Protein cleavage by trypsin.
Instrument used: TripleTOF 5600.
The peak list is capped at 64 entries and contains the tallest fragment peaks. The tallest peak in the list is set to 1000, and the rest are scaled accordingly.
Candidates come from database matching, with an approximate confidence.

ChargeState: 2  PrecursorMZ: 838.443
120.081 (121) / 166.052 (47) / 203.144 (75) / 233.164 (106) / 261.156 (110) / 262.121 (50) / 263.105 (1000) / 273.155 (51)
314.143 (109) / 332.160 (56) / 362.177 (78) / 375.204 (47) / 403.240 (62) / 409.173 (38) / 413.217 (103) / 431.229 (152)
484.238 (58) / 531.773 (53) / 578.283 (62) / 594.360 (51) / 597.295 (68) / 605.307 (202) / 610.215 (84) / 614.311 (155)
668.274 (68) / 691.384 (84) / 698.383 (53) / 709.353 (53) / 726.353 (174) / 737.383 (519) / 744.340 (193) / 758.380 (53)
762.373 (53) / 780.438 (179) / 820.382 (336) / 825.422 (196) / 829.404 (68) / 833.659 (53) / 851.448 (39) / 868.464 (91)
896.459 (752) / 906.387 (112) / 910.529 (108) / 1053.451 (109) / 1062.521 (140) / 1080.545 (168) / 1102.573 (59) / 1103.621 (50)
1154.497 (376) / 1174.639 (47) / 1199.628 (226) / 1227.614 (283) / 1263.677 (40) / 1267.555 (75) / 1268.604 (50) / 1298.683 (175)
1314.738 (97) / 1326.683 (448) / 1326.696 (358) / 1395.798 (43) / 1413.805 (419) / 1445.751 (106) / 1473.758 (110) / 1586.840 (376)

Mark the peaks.
b9 896.459
b14^2+ 737.383
b13 1326.683
b15 1586.840
b12 1227.614
b12-18^2+ 605.307
b8 825.422
y7 780.438
a13 1298.683
b7 726.353
b11 1080.545
b12^2+ 614.311
int(PSFV) 431.229
b11-18 1062.521
imm F 120.081
b14 1473.758
a14 1445.751
b8^2+ 413.217
a9 868.464
int(PSFVFL) 691.384
int(PSEVA) 484.238
int(PSF) 332.160
b11-18^2+ 531.773
y12 1263.677

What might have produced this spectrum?
RAGQPSEVAPSFVFLA (0.99)

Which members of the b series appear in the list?
b7, b8, b9, b11, b12, b13, b14 and b15.